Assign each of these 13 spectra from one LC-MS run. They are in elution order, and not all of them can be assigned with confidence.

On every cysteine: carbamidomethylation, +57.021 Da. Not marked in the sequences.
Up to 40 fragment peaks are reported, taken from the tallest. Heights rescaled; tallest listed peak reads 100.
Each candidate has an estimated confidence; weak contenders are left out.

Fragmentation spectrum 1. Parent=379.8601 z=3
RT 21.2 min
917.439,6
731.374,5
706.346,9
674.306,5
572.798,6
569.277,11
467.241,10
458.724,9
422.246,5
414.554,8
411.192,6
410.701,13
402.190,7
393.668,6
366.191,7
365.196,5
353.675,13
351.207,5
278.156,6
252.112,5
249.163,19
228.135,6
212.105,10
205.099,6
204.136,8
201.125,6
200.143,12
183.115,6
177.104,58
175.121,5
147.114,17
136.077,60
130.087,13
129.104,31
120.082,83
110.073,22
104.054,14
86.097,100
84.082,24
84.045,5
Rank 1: GFLNHYQMK (almost certain, 99%)
Formula: C52H76N14O13S
Calculated mass: 1136.5437 Da
Intensity explained: 82%
Assigned peaks: immonium Q-NH3 (84.05); immonium K-NH3 (84.08); immonium L/I (86.10); immonium M (104.05); immonium H (110.07); immonium F (120.08); y_1-H2O (129.10); y_1-NH3 (130.09); immonium Y (136.08); y_1 (147.11); a_2 (177.10); int LN-CO (200.14); b_2 (205.10); int LN (228.14); int NH (252.11); y_2 (278.16); y_5(2+) (353.68); int LNH (365.20); y_6(2+) (410.70); y_7-NH3(2+) (458.72); y_7(2+) (467.24); y_4 (569.28); y_5 (706.35)

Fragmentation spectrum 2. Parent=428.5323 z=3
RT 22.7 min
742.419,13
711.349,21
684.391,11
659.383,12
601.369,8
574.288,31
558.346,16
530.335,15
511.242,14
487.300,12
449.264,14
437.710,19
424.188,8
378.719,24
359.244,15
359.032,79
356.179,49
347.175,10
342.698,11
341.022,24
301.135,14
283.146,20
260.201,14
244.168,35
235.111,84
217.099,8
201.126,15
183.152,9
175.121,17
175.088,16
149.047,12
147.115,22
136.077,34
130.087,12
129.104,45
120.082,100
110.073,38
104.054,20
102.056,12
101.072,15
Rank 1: DFFYHSENPK (almost certain, 99%)
Formula: C60H78N14O18
Calculated mass: 1282.5619 Da
Intensity explained: 57%
Assigned peaks: immonium E (102.06); immonium H (110.07); immonium F (120.08); y_1-H2O (129.10); y_1-NH3 (130.09); immonium Y (136.08); y_1 (147.12); a_2 (235.11); y_2 (244.17); int YH (301.14); y_6-H2O(2+) (347.18); y_6(2+) (356.18); y_7(2+) (437.71); y_8(2+) (511.24); y_5 (574.29); y_6 (711.35)

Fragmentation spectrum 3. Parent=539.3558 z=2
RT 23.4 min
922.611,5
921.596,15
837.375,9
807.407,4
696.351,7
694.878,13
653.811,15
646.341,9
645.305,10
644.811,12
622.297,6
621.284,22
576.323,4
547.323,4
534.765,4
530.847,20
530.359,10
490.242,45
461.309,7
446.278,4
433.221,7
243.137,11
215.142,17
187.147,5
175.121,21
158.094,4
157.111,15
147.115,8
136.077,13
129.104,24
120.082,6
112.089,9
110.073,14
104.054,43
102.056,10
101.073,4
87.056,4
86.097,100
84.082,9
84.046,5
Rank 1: RPPVIVLQR (about even, 40%)
Assigned peaks: immonium Q-NH3 (84.05); immonium L/I (86.10); immonium R-NH3 (112.09); y_1-NH3 (158.09); y_1 (175.12); y_8 (921.60)

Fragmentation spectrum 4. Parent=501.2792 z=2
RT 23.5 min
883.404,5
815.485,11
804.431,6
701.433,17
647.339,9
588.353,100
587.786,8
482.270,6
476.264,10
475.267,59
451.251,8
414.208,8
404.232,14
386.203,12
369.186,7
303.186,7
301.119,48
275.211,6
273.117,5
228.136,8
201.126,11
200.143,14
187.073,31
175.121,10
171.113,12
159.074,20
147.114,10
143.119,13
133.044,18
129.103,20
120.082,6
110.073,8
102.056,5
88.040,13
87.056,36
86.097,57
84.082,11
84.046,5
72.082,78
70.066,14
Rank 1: ADGGLLNSVR (almost certain, 99%)
Formula: C41H72N14O15
Calculated mass: 1000.5302 Da
Intensity explained: 69%
Assigned peaks: immonium V (72.08); immonium L/I (86.10); immonium N (87.06); immonium D (88.04); int GL-CO (143.12); int GL (171.11); y_1 (175.12); b_2 (187.07); int LN-CO (200.14); int LN (228.14); b_4 (301.12); b_5 (414.21); y_4 (475.27); y_5 (588.35); y_6 (701.43); y_8 (815.49)

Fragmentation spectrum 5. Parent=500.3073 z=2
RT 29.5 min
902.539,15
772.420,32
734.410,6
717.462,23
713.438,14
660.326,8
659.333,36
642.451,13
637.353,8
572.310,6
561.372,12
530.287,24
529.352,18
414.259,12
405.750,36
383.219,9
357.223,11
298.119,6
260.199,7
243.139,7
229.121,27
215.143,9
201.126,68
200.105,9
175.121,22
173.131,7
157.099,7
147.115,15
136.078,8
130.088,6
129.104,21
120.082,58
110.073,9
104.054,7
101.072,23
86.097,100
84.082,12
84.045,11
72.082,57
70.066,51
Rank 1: no confident match

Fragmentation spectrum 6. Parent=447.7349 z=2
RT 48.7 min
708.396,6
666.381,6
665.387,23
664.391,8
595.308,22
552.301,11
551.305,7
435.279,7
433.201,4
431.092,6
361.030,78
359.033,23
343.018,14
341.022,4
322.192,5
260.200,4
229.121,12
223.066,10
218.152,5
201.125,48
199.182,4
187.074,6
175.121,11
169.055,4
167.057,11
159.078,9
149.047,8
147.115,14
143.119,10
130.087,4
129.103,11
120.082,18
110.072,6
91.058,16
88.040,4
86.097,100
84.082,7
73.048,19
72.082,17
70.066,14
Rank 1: DAICIFR (more likely than not, 80%)
Assigned peaks: immonium L/I (86.10); a_1 (88.04); immonium F (120.08); a_2 (159.08); y_1 (175.12); b_2 (187.07); y_2 (322.19); y_3 (435.28); y_4 (595.31); y_5 (708.40)

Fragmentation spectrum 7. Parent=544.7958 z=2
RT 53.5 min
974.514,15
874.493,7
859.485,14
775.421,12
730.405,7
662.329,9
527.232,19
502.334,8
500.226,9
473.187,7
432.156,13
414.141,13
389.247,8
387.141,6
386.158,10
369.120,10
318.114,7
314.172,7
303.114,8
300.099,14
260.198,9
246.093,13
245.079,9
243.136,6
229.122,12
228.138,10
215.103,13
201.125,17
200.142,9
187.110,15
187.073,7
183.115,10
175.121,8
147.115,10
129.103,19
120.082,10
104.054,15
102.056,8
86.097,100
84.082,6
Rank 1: DVVLETAWR (about even, 55%)
Assigned peaks: immonium L/I (86.10); immonium E (102.06); y_1 (175.12); a_2 (187.11); b_2 (215.10); b_3 (314.17); y_5 (662.33); y_6 (775.42); y_7 (874.49)

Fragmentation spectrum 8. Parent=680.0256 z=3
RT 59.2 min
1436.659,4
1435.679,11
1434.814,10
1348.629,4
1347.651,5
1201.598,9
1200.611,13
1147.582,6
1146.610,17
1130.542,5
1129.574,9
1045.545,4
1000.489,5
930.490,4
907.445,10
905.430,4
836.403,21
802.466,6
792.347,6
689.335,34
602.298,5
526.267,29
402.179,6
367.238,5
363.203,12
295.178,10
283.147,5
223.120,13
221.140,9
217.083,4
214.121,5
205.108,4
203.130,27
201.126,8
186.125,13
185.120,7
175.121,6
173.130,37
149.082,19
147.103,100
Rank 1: no peptide assigned

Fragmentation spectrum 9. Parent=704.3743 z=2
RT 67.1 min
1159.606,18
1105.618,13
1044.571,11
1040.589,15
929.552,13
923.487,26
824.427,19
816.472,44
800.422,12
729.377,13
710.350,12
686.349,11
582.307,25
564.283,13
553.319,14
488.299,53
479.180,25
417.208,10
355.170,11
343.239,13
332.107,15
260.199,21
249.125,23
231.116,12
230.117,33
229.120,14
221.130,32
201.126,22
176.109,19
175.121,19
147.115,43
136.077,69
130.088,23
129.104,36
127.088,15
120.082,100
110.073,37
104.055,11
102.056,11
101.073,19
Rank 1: FTDDIISQPMLK (almost certain, 99%)
Formula: C63H102N14O20S
Calculated mass: 1406.7116 Da
Intensity explained: 56%
Assigned peaks: immonium Q (101.07); immonium M (104.06); immonium F (120.08); y_1-H2O (129.10); y_1-NH3 (130.09); y_1 (147.12); int IS (201.13); a_2 (221.13); int DI (229.12); b_2-H2O (231.12); b_2 (249.13); y_2 (260.20); b_4 (479.18); y_4 (488.30); y_6-NH3 (686.35); y_7 (816.47); y_8 (929.55); y_9 (1044.57); y_10 (1159.61)

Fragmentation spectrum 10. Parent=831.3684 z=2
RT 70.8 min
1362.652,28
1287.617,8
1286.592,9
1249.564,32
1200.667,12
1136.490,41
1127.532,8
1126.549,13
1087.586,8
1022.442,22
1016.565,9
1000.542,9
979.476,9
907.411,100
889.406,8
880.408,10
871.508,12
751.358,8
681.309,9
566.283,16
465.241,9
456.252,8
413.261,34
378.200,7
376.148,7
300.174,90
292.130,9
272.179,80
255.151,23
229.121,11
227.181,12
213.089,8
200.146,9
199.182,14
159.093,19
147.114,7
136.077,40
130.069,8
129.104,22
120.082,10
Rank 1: DPYCFVEFYEHR (highly likely, 90%)
Formula: C77H100N18O22S
Calculated mass: 1660.6980 Da
Intensity explained: 14%
Assigned peaks: immonium F (120.08); immonium Y (136.08); b_2 (213.09); b_3 (376.15); y_5 (751.36); y_6 (880.41); y_7 (979.48); y_8 (1126.55); y_9 (1286.59)

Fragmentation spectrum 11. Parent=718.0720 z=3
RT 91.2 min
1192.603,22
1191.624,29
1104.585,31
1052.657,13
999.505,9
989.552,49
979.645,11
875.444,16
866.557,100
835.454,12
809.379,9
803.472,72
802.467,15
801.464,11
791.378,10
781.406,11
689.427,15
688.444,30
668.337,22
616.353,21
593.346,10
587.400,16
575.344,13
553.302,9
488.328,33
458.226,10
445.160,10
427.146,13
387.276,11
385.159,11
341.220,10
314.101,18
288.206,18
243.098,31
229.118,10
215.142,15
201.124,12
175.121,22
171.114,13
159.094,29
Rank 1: SDPSHVSVPPPPLLLPAATTR (about even, 55%)
Assigned peaks: y_1 (175.12); y_11(2+) (575.34); y_6 (616.35); b_8-H2O (791.38); b_8 (809.38); b_20(2+) (989.55); y_10 (1052.66)

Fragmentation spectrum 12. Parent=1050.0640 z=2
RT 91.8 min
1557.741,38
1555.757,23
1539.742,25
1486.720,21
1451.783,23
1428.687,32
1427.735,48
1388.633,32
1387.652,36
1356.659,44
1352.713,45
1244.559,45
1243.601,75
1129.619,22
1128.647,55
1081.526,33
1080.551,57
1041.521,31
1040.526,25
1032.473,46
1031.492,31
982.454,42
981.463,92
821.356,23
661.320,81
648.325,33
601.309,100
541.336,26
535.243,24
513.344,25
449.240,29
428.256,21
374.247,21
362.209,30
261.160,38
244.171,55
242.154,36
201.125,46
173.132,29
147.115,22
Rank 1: GVFCAIVSHPADSVVSVLNK (more likely than not, 75%)
Assigned peaks: y_1 (147.12); y_2 (261.16); y_3 (374.25); b_5 (535.24); b_6 (648.33); y_11 (1128.65); y_13 (1352.71); y_14 (1451.78)

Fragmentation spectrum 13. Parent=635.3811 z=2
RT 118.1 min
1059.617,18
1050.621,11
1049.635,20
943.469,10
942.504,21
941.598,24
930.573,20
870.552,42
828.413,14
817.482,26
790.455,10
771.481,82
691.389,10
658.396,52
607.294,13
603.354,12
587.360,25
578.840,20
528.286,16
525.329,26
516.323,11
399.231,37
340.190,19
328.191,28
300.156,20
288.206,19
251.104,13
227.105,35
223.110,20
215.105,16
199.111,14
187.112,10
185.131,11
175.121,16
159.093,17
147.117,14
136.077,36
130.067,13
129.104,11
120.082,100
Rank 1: IPEITISDILR (almost certain, 99%)
Formula: C57H100N14O18
Calculated mass: 1268.7340 Da
Intensity explained: 17%
Assigned peaks: y_1 (175.12); y_2 (288.21); b_3 (340.19); y_4 (516.32); y_10(2+) (578.84); y_5 (603.35); y_7 (817.48); y_8 (930.57); y_9 (1059.62)

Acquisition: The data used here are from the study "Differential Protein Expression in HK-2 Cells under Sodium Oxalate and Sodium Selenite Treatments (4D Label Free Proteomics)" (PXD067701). Species of origin: Homo sapiens. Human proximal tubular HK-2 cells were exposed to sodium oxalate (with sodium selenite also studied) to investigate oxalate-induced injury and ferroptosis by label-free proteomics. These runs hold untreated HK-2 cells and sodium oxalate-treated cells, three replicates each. Experimental condition: strain: HK-2; material: cells. The protein sample was treated with trypsin for digestion. Peptides were fragmented with HCD and the spectra were recorded on Q Exactive.